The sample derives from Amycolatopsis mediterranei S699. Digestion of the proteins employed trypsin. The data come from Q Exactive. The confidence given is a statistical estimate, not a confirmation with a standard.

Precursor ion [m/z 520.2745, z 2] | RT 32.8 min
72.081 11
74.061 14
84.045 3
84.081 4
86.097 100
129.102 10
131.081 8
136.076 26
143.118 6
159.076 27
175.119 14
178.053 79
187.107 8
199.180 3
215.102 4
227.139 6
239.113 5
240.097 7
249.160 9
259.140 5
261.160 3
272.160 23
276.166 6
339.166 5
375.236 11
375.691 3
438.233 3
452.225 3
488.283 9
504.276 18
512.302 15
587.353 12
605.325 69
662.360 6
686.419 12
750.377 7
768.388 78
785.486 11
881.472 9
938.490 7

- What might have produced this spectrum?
  1. TGLYTEVTR - secure

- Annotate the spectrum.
  175.119 [y1+], 276.166 [y2+], 375.236 [y3+], 504.276 [y4+], 605.325 [y5+], 768.388 [y6+], 881.472 [y7+], 938.490 [y8+], 159.076 [b2+], 272.160 [b3+], 259.140 [y2-NH3+], 750.377 [y6-H2O+], 375.691 [y6-H2O++], 74.061 [a1+], 131.081 [a2+], 72.081 [imm V], 84.045 [imm E-H2O], 86.097 [imm L/I], 136.076 [imm Y]